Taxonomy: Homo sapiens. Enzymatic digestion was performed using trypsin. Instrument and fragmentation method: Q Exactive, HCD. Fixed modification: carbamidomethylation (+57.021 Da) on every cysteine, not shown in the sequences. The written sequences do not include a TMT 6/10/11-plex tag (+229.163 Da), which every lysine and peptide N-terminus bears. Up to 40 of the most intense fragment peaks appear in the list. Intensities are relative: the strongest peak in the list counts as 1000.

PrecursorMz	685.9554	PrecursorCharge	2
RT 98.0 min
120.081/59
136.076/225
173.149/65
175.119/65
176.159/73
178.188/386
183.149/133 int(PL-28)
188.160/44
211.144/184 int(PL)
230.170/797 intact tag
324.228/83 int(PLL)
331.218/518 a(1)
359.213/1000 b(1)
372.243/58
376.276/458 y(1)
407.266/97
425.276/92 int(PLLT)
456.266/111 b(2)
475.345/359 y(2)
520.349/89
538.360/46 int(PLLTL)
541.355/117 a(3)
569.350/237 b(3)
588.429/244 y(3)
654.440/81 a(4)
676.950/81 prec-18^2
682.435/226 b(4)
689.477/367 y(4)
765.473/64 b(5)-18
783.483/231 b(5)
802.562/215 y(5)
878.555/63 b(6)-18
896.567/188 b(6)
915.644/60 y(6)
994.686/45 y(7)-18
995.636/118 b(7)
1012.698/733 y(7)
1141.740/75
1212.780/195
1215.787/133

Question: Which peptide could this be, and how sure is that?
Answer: EPLLTLVK (confidence 99%)

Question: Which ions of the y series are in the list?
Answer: y1, y2, y3, y4, y5, y6 and y7.